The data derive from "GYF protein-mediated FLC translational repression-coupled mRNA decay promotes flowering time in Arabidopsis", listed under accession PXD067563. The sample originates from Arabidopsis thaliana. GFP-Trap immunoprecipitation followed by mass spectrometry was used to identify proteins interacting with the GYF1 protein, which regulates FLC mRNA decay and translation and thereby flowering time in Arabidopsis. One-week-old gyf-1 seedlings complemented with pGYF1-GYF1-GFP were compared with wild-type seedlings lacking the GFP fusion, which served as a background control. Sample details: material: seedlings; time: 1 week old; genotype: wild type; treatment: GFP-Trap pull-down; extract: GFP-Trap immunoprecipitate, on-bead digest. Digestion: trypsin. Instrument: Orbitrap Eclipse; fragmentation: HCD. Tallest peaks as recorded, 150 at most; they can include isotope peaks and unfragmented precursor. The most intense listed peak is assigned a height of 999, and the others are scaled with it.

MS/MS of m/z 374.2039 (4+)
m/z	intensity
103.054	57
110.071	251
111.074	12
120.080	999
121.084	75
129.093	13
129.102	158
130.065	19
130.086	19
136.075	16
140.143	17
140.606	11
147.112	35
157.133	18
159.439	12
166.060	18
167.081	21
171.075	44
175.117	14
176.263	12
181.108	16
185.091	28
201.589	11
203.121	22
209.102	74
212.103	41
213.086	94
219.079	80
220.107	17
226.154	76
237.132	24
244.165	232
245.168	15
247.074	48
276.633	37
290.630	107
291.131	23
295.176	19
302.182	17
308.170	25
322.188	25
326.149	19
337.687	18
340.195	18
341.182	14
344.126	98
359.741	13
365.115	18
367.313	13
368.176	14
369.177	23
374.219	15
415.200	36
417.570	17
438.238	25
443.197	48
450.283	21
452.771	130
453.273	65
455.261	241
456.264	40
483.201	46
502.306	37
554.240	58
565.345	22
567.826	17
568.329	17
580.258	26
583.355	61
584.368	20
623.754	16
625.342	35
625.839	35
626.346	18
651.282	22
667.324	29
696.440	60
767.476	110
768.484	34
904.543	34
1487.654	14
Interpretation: FPDMVHALKPNPK [0.99]
Modifications: none
Formula: C69H108N18O17S
Calculated mass: 1492.7861 Da
Precursor error: +0.3 ppm
Share of listed intensity explained: 81%
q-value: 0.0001
Assigned peaks: Imm-H = 110.071, Imm-H iso1 = 111.074, Imm-F = 120.080, Imm-F iso1 = 121.084, y1-18 = 129.102, y1-17 = 130.086, y1 = 147.112, int(HA-28) = 181.108, int(PD-28) = 185.091, int(HA) = 209.102, int(PN) = 212.103, int(PD) = 213.086, int(DM-28) = 219.079, y2-18 = 226.154, int(VH) = 237.132, y2 = 244.165, y2 iso1 = 245.168, int(DM) = 247.074, y8^3+ = 302.182, int(VHA) = 308.170, int(HAL) = 322.188, y3-18 = 340.195, y3-17 = 341.182, int(PDM) = 344.126, int(MVH) = 368.176, y4-17 = 438.238, int(PDMV) = 443.197, int(HALK) = 450.283, y8^2+ = 452.771, y8^2+ iso1 = 453.273, y4 = 455.261, y4 iso1 = 456.264, int(DMVH) = 483.201, y9^2+ = 502.306, y10^2+ = 567.826, y10^2+ iso1 = 568.329, int(PDMVH) = 580.258, y5 = 583.355, y11^2+ = 625.342, y11^2+ iso1 = 625.839, y11^2+ iso2 = 626.346, y6 = 696.440, y7 = 767.476, y7 iso1 = 768.484, y8 = 904.543